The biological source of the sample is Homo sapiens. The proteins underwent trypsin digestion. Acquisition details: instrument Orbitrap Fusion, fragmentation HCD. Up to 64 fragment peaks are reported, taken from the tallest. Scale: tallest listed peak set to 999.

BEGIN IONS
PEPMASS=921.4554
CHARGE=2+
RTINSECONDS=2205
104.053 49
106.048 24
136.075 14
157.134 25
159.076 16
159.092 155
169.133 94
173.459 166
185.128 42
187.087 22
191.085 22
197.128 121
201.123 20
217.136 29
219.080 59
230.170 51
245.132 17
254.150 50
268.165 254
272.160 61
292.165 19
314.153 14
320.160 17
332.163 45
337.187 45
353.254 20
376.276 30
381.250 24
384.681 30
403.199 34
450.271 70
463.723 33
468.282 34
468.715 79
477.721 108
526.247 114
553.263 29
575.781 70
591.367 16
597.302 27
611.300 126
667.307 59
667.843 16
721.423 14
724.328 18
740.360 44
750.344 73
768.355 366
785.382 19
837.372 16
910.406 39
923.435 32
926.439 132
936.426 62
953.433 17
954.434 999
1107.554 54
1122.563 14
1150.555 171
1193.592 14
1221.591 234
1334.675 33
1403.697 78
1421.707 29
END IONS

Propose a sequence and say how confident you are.
[TMT6plex]-YC[Carbamidomethyl]NTWPVAISMLAS
Match confidence: high

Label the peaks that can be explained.
954.434  b5
768.355  b4
268.165  internal PVA
1221.591  b8
1150.555  b7
159.092  immonium W
926.439  a5
197.128  internal PV
169.133  internal PV-CO
1403.697  b10-H2O
750.344  b4-H2O
936.426  b5-H2O
272.160  y3-H2O
219.080  internal SM
667.307  b3
230.170  cleaved tag
104.053  immonium M
332.163  internal ISM
740.360  a4
185.128  internal AI
403.199  y4-H2O
468.282  internal PVAIS
1334.675  b9
553.263  b2
217.136  internal ML-CO
1421.707  b10
157.134  internal AI-CO
381.250  internal PVAI
191.085  internal SM-CO
201.123  internal IS
245.132  internal ML
159.076  y2-H2O
1193.592  a8
136.075  immonium Y
314.153  internal ISM-H2O
1122.563  a7

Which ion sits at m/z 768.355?
The signal at m/z 768.355 corresponds to b4, namely the first 4 residues (YCNT), charge 1+.